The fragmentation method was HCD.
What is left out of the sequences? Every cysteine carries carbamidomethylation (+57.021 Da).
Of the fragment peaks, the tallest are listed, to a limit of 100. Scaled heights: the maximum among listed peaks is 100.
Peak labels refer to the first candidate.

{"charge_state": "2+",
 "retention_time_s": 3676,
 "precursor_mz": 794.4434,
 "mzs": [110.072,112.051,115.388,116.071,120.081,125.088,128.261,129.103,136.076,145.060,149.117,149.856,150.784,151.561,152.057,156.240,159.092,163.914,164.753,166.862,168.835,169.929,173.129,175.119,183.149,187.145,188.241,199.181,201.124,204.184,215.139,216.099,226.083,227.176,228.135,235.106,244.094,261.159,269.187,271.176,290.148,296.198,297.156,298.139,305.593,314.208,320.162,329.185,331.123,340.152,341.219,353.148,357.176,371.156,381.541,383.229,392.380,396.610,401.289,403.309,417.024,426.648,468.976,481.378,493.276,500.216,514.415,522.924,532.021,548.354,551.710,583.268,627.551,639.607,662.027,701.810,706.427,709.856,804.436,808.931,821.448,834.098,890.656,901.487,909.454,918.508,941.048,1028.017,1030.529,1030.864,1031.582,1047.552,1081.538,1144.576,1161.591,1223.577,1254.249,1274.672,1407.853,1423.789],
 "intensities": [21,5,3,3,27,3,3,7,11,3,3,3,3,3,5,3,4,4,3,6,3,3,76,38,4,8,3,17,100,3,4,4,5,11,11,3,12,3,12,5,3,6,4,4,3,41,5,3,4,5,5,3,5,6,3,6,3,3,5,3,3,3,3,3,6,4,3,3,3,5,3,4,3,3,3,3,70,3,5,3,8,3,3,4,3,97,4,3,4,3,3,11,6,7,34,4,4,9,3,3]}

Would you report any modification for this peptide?
None to report.

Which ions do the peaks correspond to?
175.119 → y1
401.289 → y3
548.354 → y4
706.427 → y6
821.448 → y7
918.508 → y8
1047.552 → y9
1161.591 → y10
1274.672 → y11
201.124 → b2
314.208 → b3
271.176 → y2-NH3
804.436 → y7-NH3
901.487 → y8-NH3
1030.529 → y9-NH3
1144.576 → y10-NH3
296.198 → b3-H2O
173.129 → a2
199.181 → int(LL-CO)
216.099 → int(NE-CO)
226.083 → int(NE-H2O)
227.176 → int(LL)
228.135 → int(LN)
244.094 → int(NE)
261.159 → int(FL)
341.219 → int(LLN)
357.176 → int(LNE)
371.156 → int(PDGT)
120.081 → imm(F)

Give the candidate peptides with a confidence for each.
{"SLLLNEPDGTFLLR": "almost certain, 99%"}

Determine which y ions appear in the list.
y1, y3, y4, y6, y7, y8, y9, y10 and y11.

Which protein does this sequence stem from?
Signal transducer and activator of transcription 6 (STAT6, P42226), residues 549 to 562.